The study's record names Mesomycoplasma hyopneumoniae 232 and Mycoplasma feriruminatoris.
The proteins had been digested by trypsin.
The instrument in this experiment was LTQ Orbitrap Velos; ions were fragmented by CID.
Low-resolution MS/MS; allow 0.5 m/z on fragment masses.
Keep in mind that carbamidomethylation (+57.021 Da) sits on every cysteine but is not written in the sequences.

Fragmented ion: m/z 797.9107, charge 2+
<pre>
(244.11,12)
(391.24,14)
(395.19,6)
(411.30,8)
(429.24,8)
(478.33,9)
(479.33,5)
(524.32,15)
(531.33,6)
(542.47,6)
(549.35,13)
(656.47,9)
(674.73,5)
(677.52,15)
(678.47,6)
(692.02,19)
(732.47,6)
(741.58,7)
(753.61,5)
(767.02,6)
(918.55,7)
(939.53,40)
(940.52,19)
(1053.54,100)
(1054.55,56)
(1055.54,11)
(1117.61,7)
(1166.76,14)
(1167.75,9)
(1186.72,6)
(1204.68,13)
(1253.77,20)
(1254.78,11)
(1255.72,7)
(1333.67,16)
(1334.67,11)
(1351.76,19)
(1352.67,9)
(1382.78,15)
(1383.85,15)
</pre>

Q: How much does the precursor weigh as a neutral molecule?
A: 1593.807 Da, found by subtracting 1.00728 from the m/z and multiplying the difference by 2.

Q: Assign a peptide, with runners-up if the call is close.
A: IVESINFDQASFPK
How sure: 0.99
Competing matches: none in contention

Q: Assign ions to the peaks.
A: {"1053.54": "y9", "1054.55": "y9 isotope", "939.53": "y8", "1253.77": "y11", "1351.76": "b12", "692.02": "y12^2", "940.52": "y8 isotope", "1333.67": "b12-H2O", "524.32": "b5-H2O", "1382.78": "y12", "677.52": "y6", "1383.85": "y12 isotope", "391.24": "y3", "1166.76": "y10", "1204.68": "b11", "549.35": "y5", "244.11": "y2", "1254.78": "y11 isotope", "478.33": "y4", "1352.67": "b12 isotope", "1167.75": "y10 isotope", "656.47": "b6", "411.30": "b4-H2O", "429.24": "b4", "1117.61": "b10", "741.58": "y13^2", "918.55": "b8", "1186.72": "b11-H2O", "542.47": "b5", "531.33": "y5-H2O", "678.47": "y6 isotope", "732.47": "y13-H2O^2"}

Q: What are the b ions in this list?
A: b4, b5, b6, b8, b10, b11 and b12.